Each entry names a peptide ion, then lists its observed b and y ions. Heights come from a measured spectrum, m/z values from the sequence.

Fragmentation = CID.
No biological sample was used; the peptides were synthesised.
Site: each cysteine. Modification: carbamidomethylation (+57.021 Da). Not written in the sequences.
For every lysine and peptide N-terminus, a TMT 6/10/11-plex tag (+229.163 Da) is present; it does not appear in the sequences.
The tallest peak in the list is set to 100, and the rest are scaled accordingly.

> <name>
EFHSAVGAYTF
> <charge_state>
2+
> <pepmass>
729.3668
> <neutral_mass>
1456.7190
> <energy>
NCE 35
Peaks
267.134 = 7 (y2)
359.213 = 3 (b1)
401.208 = 14 (b5^2+)
430.197 = 5 (y3)
450.742 = 16 (b6^2+)
479.253 = 45 (b7^2+)
501.234 = 13 (y4)
506.281 = 3 (b2)
514.772 = 92 (b8^2+)
550.264 = 2 (y10^2+)
558.256 = 5 (y5)
596.303 = 89 (b9^2+)
643.340 = 12 (b3)
646.827 = 100 (b10^2+)
657.324 = 13 (y6)
801.409 = 20 (b5)
815.393 = 4 (y8)
900.478 = 34 (b6)
952.452 = 2 (y9)
957.499 = 9 (b7)
1028.536 = 20 (b8)
1099.521 = 1 (y10)
1191.600 = 8 (b9)
1292.647 = 1 (b10)

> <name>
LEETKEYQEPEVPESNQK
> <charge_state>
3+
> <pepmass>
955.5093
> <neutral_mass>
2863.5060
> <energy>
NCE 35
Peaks
343.254 = 3 (b1)
376.276 = 6 (y1)
466.256 = 7 (y6^2+)
472.297 = 3 (b2)
504.334 = 3 (y2)
515.790 = 4 (y7^2+)
530.326 = 7 (b5^2+)
594.847 = 13 (b6^2+)
601.339 = 7 (b3)
618.377 = 3 (y3)
628.838 = 4 (y9^2+)
676.379 = 12 (b7^2+)
693.359 = 2 (y10^2+)
702.387 = 3 (b4)
705.409 = 17 (y4)
740.408 = 36 (b8^2+)
804.930 = 80 (b9^2+)
834.452 = 3 (y5)
853.456 = 7 (b10^2+)
903.441 = 4 (y13^2+)
917.977 = 69 (b11^2+)
931.505 = 100 (y6)
967.512 = 27 (b12^2+)
1030.573 = 11 (y7)
1059.645 = 2 (b5)
1080.559 = 7 (b14^2+)
1132.594 = 3 (y15^2+)
1159.616 = 3 (y8)
1181.097 = 3 (b16^2+)
1188.688 = 6 (b6)
1197.115 = 7 (y16^2+)
1245.126 = 2 (b17^2+)
1256.668 = 54 (y9)
1261.637 = 7 (y17^2+)
1351.751 = 7 (b7)
1385.711 = 6 (y10)
1479.810 = 3 (b8)
1513.770 = 2 (y11)
1608.852 = 14 (b9)
1676.833 = 3 (y12)
1834.948 = 2 (b11)
1934.016 = 5 (b12)

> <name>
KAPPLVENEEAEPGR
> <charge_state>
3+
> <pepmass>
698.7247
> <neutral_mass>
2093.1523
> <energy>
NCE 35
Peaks
229.622 = 2 (y4^2+)
232.140 = 1 (y2)
294.218 = 7 (b1^2+)
329.193 = 70 (y3)
378.263 = 14 (b3^2+)
426.789 = 3 (b4^2+)
458.236 = 7 (y4)
483.331 = 54 (b5^2+)
529.273 = 32 (y5)
532.865 = 47 (b6^2+)
565.260 = 2 (y10^2+)
587.428 = 15 (b1)
597.387 = 38 (b7^2+)
654.408 = 37 (b8^2+)
658.465 = 58 (b2)
670.328 = 10 (y12^2+)
718.929 = 67 (b9^2+)
754.373 = 1 (y14^2+)
755.518 = 2 (b3)
783.451 = 53 (b10^2+)
787.358 = 13 (y7)
818.969 = 38 (b11^2+)
883.490 = 100 (b12^2+)
901.401 = 32 (y8)
932.017 = 1 (b13^2+)
960.528 = 10 (b14^2+)
965.655 = 10 (b5)
1030.444 = 27 (y9)
1064.723 = 10 (b6)
1129.512 = 13 (y10)
1193.766 = 3 (b7)
1242.596 = 4 (y11)
1307.809 = 1 (b8)
1339.649 = 9 (y12)
1436.851 = 11 (b9)
1507.739 = 3 (y14)

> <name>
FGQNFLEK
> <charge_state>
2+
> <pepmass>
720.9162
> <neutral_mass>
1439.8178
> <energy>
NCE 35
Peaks
376.276 = 82 (y1)
377.239 = 51 (b1)
434.260 = 13 (b2)
504.290 = 2 (y6^2+)
505.318 = 46 (y2)
562.319 = 31 (b3)
618.402 = 38 (y3)
676.362 = 35 (b4)
765.471 = 25 (y4)
823.430 = 33 (b5)
879.514 = 40 (y5)
936.514 = 39 (b6)
1007.572 = 8 (y6)
1064.594 = 96 (y7)
1065.557 = 100 (b7)

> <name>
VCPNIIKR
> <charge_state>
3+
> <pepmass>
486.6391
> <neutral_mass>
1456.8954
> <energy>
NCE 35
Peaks
175.119 = 28 (y1)
266.692 = 5 (y2^2+)
323.234 = 4 (y3^2+)
329.239 = 25 (b1)
379.776 = 5 (y4^2+)
436.798 = 9 (y5^2+)
489.269 = 33 (b2)
532.377 = 2 (y2)
565.339 = 83 (y7^2+)
586.322 = 4 (b3)
642.399 = 100 (b7^2+)
645.461 = 5 (y3)
700.365 = 41 (b4)
758.545 = 1 (y4)
813.449 = 29 (b5)
926.533 = 4 (b6)
969.641 = 4 (y6)
1129.671 = 3 (y7)

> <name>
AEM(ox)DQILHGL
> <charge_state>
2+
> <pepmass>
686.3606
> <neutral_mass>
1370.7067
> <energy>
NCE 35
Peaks
301.207 = 2 (b1)
326.182 = 33 (y3)
430.250 = 3 (b2)
439.266 = 9 (y4)
552.350 = 2 (y5)
577.285 = 3 (b3)
592.303 = 100 (b8^2+)
620.813 = 44 (b9^2+)
692.312 = 10 (b4)
820.371 = 14 (b5)
933.455 = 38 (b6)
942.471 = 2 (y8)
1046.539 = 95 (b7)
1071.514 = 1 (y9)

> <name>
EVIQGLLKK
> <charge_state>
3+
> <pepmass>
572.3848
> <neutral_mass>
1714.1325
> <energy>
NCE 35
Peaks
188.642 = 5 (y1^2+)
359.213 = 39 (b1)
367.270 = 13 (y2^2+)
376.276 = 48 (y1)
423.812 = 28 (y3^2+)
458.281 = 54 (b2)
480.355 = 10 (y4^2+)
508.865 = 38 (y5^2+)
629.437 = 72 (y7^2+)
670.439 = 59 (b8^2+)
678.971 = 100 (y8^2+)
699.424 = 25 (b4)
733.534 = 22 (y2)
756.445 = 21 (b5)
846.618 = 11 (y3)
869.529 = 16 (b6)
959.702 = 2 (y4)
982.613 = 7 (b7)
1016.723 = 10 (y5)
1144.782 = 4 (y6)

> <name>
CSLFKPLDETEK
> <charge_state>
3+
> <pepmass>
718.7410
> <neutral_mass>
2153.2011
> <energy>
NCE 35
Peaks
376.276 = 21 (y1)
390.201 = 7 (b1)
477.233 = 6 (b2)
505.318 = 7 (y2)
530.790 = 3 (y7^2+)
547.825 = 47 (b5^2+)
590.317 = 8 (b3)
596.352 = 4 (b6^2+)
606.366 = 15 (y3)
652.894 = 18 (b7^2+)
710.407 = 100 (b8^2+)
735.409 = 47 (y4)
737.385 = 8 (b4)
774.928 = 19 (b9^2+)
782.953 = 9 (y9^2+)
825.452 = 4 (b10^2+)
839.495 = 7 (y10^2+)
850.436 = 13 (y5)
883.011 = 20 (y11^2+)
889.974 = 9 (b11^2+)
963.520 = 20 (y6)
1060.572 = 37 (y7)
1094.643 = 5 (b5)

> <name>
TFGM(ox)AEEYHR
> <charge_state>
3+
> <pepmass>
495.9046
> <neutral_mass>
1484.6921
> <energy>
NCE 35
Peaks
175.119 = 2 (y1)
238.124 = 2 (y3^2+)
302.646 = 2 (y4^2+)
312.178 = 3 (y2)
331.218 = 2 (b1)
367.167 = 2 (y5^2+)
402.685 = 5 (y6^2+)
475.241 = 100 (y3)
476.203 = 8 (y7^2+)
478.286 = 3 (b2)
535.308 = 12 (b3)
604.284 = 13 (y4)
656.297 = 6 (b9^2+)
682.343 = 9 (b4)
733.326 = 6 (y5)
753.380 = 7 (b5)
804.363 = 5 (y6)
882.423 = 1 (b6)
1011.465 = 1 (b7)

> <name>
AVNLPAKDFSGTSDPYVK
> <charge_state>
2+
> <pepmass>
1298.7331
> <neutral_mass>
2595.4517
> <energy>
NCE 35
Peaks
376.276 = 4 (y1)
400.276 = 1 (b2)
475.344 = 5 (y2)
514.319 = 3 (b3)
627.403 = 7 (b4)
638.407 = 2 (y3)
735.460 = 79 (y4)
850.487 = 1 (y5)
931.507 = 19 (b14^2+)
937.519 = 2 (y6)
985.535 = 7 (y14^2+)
1038.567 = 1 (y7)
1042.077 = 2 (y15^2+)
1061.565 = 4 (b16^2+)
1095.588 = 3 (y8)
1099.099 = 4 (y16^2+)
1111.099 = 4 (b17^2+)
1148.633 = 6 (y17^2+)
1152.750 = 5 (b7)
1182.620 = 2 (y9)
1267.777 = 22 (b8)
1329.689 = 13 (y10)
1414.846 = 3 (b9)
1444.716 = 3 (y11)
1501.878 = 3 (b10)
1558.899 = 1 (b11)
1659.947 = 3 (b12)
1746.979 = 3 (b13)
1801.974 = 1 (y12)
1862.006 = 100 (b14)
1970.063 = 9 (y14)

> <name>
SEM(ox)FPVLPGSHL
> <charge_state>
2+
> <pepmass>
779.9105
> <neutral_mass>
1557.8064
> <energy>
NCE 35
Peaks
269.161 = 4 (y2)
356.193 = 2 (y3)
413.214 = 2 (y4)
446.245 = 3 (b2)
510.267 = 77 (y5)
593.280 = 3 (b3)
623.351 = 14 (y6)
714.363 = 21 (b11^2+)
722.420 = 3 (y7)
740.349 = 10 (b4)
819.472 = 5 (y8)
936.470 = 23 (b6)
966.541 = 1 (y9)
1049.554 = 100 (b7)
1113.576 = 1 (y10)
1146.607 = 1 (b8)
1203.628 = 3 (b9)
1290.660 = 9 (b10)

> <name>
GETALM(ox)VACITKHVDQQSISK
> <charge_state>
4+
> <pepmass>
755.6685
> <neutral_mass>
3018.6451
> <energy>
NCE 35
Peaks
376.276 = 16 (y1)
416.234 = 5 (b2)
463.308 = 47 (y2)
576.392 = 26 (y3)
588.319 = 16 (b4)
614.700 = 5 (y12^3+)
629.679 = 32 (b13^3+)
635.851 = 11 (y9^2+)
662.702 = 37 (b14^3+)
663.424 = 42 (y4)
668.043 = 5 (y13^3+)
691.722 = 11 (y14^3+)
701.403 = 100 (b5)
724.745 = 79 (y15^3+)
743.731 = 16 (b16^3+)
786.417 = 47 (b17^3+)
791.482 = 11 (y5)
811.452 = 11 (y17^3+)
814.480 = 26 (y10^2+)
815.427 = 21 (b18^3+)
835.131 = 5 (y18^3+)
848.439 = 32 (b6)
853.122 = 32 (b19^3+)
865.004 = 32 (y11^2+)
875.486 = 21 (b12^2+)
882.133 = 5 (b20^3+)
911.828 = 5 (y20^3+)
919.541 = 26 (y6)
921.546 = 21 (y12^2+)
944.015 = 11 (b13^2+)
947.507 = 5 (b7)
993.549 = 5 (b14^2+)
1001.561 = 26 (y13^2+)
1018.544 = 11 (b8)
1034.568 = 21 (y7)
1037.080 = 11 (y14^2+)
1133.636 = 5 (y8)
1270.695 = 5 (y9)